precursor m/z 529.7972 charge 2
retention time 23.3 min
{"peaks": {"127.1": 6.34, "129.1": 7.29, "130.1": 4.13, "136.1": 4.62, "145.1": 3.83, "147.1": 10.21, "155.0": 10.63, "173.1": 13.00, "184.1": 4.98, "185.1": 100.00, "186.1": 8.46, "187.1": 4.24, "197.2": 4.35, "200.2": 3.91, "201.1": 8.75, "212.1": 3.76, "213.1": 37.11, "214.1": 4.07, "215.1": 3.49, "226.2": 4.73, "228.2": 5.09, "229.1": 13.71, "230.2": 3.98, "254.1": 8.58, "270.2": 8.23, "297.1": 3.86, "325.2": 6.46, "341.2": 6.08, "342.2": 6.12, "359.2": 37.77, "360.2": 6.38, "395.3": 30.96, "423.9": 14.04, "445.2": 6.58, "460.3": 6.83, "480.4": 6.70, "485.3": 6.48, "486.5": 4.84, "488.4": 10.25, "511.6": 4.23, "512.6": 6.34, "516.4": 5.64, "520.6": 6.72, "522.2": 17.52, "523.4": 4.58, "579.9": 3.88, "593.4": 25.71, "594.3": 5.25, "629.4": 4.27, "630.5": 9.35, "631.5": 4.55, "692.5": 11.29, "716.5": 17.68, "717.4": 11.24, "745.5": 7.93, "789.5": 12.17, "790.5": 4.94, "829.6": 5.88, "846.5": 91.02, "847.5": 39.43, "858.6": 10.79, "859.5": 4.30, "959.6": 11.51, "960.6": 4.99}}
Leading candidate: VLGPVAYPDK
Estimated confidence: 99%
Modified residues: none
Monoisotopic mass: 1057.5808 Da
Intensity explained: 66%
Bonds covered: 8 of 9
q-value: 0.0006
Source protein: Acetate--CoA ligase (acsA, F4C0Q1)
Organism: Methanothrix soehngenii
Order taken from the database: P8-D9
Labelled peaks: 185.1 -> a2 | 846.5 -> y8 | 847.5 -> y8 M+1 | 359.2 -> y3 | 213.1 -> b2 | 395.3 -> y7^2 | 593.4 -> y5 | 522.2 -> y4 | 423.9 -> y8^2 | 789.5 -> y7 | 959.6 -> y9 | 692.5 -> y6 | 147.1 -> y1 | 270.2 -> b3 | 129.1 -> y1-H2O | 480.4 -> y9^2 | 360.2 -> y3 M+1 | 342.2 -> y3-NH3 | 341.2 -> y3-H2O | 594.3 -> y5 M+1 | 960.6 -> y9 M+1 | 790.5 -> y7 M+1 | 136.1 -> Y immonium | 523.4 -> y4 M+1 | 297.1 -> y5^2

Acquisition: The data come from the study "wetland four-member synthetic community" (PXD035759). Sample details: organism: Ruminiclostridium cellulolyticum + Desulfovibrio vulgaris + Methanospirillum hungatei + Methanosaeta concilii; strain: H10 + Hildenborough + JF-1 + GP6; material: cells (quad-culture cell pellet); medium: modified VM medium with 10 g/L cellulose. Proteins were subjected to digestion with trypsin. Fragment spectra were generated by HCD and measured on LTQ Orbitrap Elite. Expect fragment mass errors of up to 0.5 m/z.